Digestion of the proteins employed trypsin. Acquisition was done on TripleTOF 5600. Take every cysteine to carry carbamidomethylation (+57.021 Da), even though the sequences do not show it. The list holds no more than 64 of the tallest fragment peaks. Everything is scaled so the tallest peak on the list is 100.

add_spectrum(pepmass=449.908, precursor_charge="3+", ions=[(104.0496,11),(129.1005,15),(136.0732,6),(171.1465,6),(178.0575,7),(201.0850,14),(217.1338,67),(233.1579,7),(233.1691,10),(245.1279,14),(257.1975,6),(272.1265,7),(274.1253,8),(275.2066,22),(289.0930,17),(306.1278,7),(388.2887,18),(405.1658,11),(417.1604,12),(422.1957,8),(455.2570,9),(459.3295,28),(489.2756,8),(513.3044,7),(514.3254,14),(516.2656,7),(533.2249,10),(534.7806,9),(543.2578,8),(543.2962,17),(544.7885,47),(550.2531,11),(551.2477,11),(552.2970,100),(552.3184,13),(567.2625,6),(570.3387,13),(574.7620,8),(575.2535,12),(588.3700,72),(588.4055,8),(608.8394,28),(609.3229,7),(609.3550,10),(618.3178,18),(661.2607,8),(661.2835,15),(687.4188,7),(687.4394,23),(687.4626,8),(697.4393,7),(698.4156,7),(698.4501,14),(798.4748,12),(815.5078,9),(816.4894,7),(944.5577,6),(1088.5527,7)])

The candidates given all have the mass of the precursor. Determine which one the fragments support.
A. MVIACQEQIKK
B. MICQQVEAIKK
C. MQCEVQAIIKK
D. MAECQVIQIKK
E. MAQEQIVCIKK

B fits best. Match counts for b and y ions: 3 for A, 12 for B, 3 for C, 3 for D and 3 for E.

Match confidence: 99%
What each peak is:
275.2066  y2
388.2887  y3
459.3295  y4
588.3700  y5
687.4394  y6
815.5078  y7
552.2970  y9(2+)
608.8394  y10(2+)
245.1279  b2
405.1658  b3
533.2249  b4
661.2835  b5
129.1005  y1-H2O
257.1975  y2-H2O
798.4748  y7-NH3
543.2962  y9-H2O(2+)
217.1338  a2
201.0850  int. EA